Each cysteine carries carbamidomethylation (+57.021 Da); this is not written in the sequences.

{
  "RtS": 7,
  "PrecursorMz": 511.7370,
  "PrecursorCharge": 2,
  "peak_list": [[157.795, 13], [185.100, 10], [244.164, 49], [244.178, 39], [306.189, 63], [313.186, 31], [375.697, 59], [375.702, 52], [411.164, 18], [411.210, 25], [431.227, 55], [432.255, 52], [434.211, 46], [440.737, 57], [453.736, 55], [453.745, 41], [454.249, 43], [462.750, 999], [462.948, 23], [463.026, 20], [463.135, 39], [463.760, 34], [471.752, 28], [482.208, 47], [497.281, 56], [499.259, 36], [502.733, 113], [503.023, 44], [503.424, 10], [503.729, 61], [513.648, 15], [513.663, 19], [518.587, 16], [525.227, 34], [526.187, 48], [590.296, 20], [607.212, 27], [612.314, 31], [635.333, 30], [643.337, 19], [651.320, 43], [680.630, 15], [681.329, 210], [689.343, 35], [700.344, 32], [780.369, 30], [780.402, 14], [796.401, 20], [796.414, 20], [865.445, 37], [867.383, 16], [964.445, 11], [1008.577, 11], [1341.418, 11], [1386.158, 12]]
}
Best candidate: RPATADS(ph)PK, 0.98
Modifications: phosphorylation on S7 | Formula: C39H68N13O17P | Theoretical neutral mass: 1021.4594 Da | Intensity explained: 52% | Bond coverage: 3 of 8 | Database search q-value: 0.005 | Source protein: Protein ENL (MLLT1, Q03111) | Neutral mass: 1021.459 Da | Order not shown by the fragments: R1-A5, P8-K9
Matched peaks: 244.164 = y2; 313.186 = y3-H3PO4; 411.164 = y3; 462.750 = precursor-H3PO4^2; 497.281 = b5; 502.733 = precursor-H2O^2; 526.187 = y4; 612.314 = b6; 681.329 = b7-H3PO4

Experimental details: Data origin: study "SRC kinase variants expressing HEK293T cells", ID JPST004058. Sample organism: Homo sapiens. Conditions of this sample: strain: HEK293T; material: cell lysate; extract: TiO2 phosphopeptide enrichment. Proteolysis: trypsin.